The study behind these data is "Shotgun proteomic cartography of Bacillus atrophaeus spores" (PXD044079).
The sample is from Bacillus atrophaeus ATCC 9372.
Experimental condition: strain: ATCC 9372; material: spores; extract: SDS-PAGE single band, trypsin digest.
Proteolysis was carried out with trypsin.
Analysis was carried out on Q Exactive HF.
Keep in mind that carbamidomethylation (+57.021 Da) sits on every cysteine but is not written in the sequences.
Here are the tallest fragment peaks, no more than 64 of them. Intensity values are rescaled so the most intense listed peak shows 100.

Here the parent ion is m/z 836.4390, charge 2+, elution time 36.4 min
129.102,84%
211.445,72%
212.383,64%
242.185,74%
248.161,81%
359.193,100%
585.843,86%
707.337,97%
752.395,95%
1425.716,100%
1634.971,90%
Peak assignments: 359.19 y3-H2O+; 707.34 y12-NH3++; 129.10 y1-H2O+; 248.16 y2+; 242.19 b2+
Peptide: IKQSMHENLTIETK
Reliability: 60%